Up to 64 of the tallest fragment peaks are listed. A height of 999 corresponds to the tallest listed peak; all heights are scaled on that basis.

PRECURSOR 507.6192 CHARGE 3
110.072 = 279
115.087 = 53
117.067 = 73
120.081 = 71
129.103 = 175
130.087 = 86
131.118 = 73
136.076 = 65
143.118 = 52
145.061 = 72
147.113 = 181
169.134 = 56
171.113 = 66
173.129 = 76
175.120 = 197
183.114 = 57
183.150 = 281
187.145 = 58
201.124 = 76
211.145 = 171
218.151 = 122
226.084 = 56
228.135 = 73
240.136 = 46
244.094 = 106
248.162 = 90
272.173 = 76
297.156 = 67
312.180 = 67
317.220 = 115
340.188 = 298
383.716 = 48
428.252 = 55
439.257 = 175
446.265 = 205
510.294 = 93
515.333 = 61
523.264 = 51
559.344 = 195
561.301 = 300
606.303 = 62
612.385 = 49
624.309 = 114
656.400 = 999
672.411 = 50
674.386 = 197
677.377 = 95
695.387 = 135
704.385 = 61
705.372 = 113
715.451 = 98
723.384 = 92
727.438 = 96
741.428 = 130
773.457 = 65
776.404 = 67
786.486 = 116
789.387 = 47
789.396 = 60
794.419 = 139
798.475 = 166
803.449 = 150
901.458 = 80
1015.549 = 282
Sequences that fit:
1. GSLQHTVAAPIEVAK: 0.99
Modifications: none | Cleavages seen: 11 of 14 | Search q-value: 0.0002 | From protein: Large ribosomal subunit protein uL6 (rplF, A0ABY3Z5S3) | Organism: Streptomyces rimosus | Observed mass: 1519.836 Da | Order not shown by the fragments: G1-S2, L3-H5
Labelled peaks: y_1 147.113, y_2 218.151, y_3 317.220, y_4 446.265, y_5 559.344, y_6 656.400, y_7 727.438, y_8 798.475, b_2 145.061, b_5 523.264, b_6 624.309, b_7 723.384, b_8 794.419, y_1-H2O 129.103, y_1-NH3 130.087, y_2-NH3 201.124, y_4-H2O 428.252, b_3-H2O 240.136, b_6-H2O 606.303, b_7-H2O 705.372, b_8-H2O 776.404, a_2 117.067, a_7 695.387, VA-CO internal 143.118, VA internal 171.113, PI-CO internal 183.150, PI internal 211.145, PIE internal 340.188, PIEV internal 439.257, PIEVA internal 510.294, imm H 110.072

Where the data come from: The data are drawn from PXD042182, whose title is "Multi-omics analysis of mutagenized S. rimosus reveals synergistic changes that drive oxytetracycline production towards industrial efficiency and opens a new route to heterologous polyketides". In terms of species, the sample is from Streptomyces rimosus subsp. rimosus. Sample conditions: material: cells. The proteins had been digested by trypsin. The experiment used Q Exactive HF as its mass spectrometer. The software merged each recognised isotope cluster into one peak at charge 1.